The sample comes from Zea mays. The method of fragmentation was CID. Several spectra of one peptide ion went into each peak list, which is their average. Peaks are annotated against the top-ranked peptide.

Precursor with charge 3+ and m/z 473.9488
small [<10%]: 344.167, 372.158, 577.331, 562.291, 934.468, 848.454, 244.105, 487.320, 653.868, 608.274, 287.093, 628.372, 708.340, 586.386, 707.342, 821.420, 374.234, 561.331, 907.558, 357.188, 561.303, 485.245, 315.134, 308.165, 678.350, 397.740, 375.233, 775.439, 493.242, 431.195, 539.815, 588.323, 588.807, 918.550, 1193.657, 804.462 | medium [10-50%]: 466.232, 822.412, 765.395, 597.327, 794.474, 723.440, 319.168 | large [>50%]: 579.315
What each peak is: 374.234: y3; 397.740: y7^2+; 487.320: y4; 539.815: y10^2+; 586.386: y5; 588.323: y11-H2O^2+; 588.807: y11-NH3^2+; 597.327: y11^2+; 653.868: y12^2+; 723.440: y6; 794.474: y7; 907.558: y8; 1193.657: y11
Candidates, best first:
- IIDGNLAHVINIK (99%)
PTMs: none
Molecular formula: C64H110N18O18
Calculated monoisotopic mass: 1418.8245 Da
Cleavages seen: 9 of 12